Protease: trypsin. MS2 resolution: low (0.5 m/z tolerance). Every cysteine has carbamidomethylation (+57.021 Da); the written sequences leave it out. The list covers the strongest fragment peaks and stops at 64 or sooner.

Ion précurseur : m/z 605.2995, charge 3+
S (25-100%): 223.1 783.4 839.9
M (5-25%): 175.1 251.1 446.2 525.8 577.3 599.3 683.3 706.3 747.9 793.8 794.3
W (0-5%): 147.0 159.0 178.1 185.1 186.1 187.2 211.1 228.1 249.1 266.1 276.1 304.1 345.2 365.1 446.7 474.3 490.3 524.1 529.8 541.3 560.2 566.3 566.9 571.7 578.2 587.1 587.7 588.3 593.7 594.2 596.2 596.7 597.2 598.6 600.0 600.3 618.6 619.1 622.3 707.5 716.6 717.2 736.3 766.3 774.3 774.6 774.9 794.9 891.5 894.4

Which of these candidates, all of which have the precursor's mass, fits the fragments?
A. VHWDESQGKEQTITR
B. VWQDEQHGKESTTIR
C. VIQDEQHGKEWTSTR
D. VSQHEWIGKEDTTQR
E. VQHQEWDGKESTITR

Answer: E, VQHQEWDGKESTITR.

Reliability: 99%
Peak annotations:
159.0,imm W
175.1,y1
228.1,b2
276.1,y2
365.1,b3
446.2,y8(2+)
490.3,y4
577.3,y5
578.2,y5 13C
622.3,b5
706.3,y6
891.5,y8